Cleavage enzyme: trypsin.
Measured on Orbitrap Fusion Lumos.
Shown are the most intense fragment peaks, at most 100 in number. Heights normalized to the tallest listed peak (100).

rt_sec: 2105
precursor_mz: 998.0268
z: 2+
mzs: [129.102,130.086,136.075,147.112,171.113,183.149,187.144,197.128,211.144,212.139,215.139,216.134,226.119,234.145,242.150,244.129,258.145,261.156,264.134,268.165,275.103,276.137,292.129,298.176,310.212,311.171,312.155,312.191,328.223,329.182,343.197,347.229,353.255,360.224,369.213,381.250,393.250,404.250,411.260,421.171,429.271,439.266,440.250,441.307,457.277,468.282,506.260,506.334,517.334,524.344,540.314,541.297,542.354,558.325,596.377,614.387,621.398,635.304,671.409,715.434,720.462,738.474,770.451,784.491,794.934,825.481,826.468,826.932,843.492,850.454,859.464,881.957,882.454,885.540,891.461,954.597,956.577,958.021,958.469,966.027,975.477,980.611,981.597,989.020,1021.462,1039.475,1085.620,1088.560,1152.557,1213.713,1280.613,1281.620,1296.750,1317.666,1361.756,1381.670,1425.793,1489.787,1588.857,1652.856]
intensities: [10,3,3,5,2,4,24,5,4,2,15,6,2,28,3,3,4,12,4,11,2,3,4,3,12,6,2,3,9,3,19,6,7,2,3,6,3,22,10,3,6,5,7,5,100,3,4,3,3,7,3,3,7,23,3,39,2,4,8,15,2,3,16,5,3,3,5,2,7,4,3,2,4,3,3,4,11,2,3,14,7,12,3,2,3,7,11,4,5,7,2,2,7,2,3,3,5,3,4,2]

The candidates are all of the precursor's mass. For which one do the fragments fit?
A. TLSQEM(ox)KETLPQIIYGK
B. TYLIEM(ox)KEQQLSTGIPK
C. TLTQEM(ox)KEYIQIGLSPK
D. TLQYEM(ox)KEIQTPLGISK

Option: D; peptide: TLQYEM(ox)KEIQTPLGISK. Ion types: b and y; matched: 2 for A, 5 for B, 4 for C and 22 for D.

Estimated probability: 99%
Matched peaks: 147.112 = y_1; 234.145 = y_2; 347.229 = y_3; 404.250 = y_4; 517.334 = y_5; 614.387 = y_6; 715.434 = y_7; 843.492 = y_8; 956.577 = y_9; 1085.620 = y_10; 1213.713 = y_11; 1489.787 = y_13; 1652.856 = y_14; 826.932 = y_14++; 215.139 = b_2; 343.197 = b_3; 506.260 = b_4; 635.304 = b_5; 1039.475 = b_8; 1152.557 = b_9; 1280.613 = b_10; 1381.670 = b_11; 129.102 = y_1-H2O; 130.086 = y_1-NH3; 216.134 = y_2-H2O; 596.377 = y_6-H2O; 825.481 = y_8-H2O; 826.468 = y_8-NH3; 1296.750 = y_12-CH4SO; 1425.793 = y_13-CH4SO; 1588.857 = y_14-CH4SO; 794.934 = y_14-CH4SO++; 881.957 = y_15-H2O++; 882.454 = y_15-NH3++; 197.128 = b_2-H2O; 975.477 = b_8-CH4SO; 1021.462 = b_8-H2O; 1088.560 = b_9-CH4SO; 1317.666 = b_11-CH4SO; 187.144 = a_2; 966.027 = prec-CH4SO++; 989.020 = prec-H2O++; 258.145 = internal-GIS; 268.165 = internal-PLG; 312.191 = internal-TPL; 369.213 = internal-TPLG; 381.250 = internal-PLGI; 421.171 = internal-QYE; 440.250 = internal-IQTP; 468.282 = internal-PLGIS; 136.075 = imm Y; 1281.620 = b_10 isotope